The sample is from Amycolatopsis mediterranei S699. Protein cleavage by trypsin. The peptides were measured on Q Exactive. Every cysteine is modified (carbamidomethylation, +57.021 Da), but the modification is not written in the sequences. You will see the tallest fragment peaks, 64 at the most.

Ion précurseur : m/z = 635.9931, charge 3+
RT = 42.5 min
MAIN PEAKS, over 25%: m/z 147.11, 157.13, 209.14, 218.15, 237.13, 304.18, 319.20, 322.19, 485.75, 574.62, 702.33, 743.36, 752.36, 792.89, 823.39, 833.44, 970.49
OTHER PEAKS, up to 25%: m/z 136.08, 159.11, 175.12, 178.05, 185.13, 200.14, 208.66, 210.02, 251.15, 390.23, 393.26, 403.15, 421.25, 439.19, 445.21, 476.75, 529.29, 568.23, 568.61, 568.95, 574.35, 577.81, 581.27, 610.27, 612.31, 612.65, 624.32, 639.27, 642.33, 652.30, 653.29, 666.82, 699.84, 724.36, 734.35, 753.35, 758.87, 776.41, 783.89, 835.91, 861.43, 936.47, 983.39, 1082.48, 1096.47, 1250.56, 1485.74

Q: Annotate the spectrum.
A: 574.62 (y17^3) | 322.19 (b3) | 833.44 (y9) | 743.36 (y15^2) | 792.89 (y16^2) | 485.75 (y10^2) | 157.13 (a2) | 752.36 (b7) | 970.49 (y10) | 823.39 (b8) | 147.11 (y1) | 702.33 (b14^2) | 237.13 (internal-HV) | 209.14 (internal-HV-CO) | 218.15 (y2) | 304.18 (b3-H2O) | 319.20 (y3) | 861.43 (y17^2) | 421.25 (b4) | 666.82 (b13^2) | 936.47 (b9) | 390.23 (y4) | 776.41 (y8) | 734.35 (b7-H2O) | 642.33 (y13^2) | 185.13 (b2) | 574.35 (y6) | 476.75 (y10-H2O^2) | 724.36 (a7) | 783.89 (y16-H2O^2) | 439.19 (internal-HVSD) | 612.31 (y18^3) | 758.87 (b15^2) | 577.81 (y12^2) | 393.26 (a4) | 403.15 (internal-SDEA) | 699.84 (y14^2) | 200.14 (y2-H2O) | 251.15 (internal-IH) | 1485.74 (y15) | 835.91 (b17-H2O^2)

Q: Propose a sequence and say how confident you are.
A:
1. AIHVSDEALHGSDAIATAK - 0.99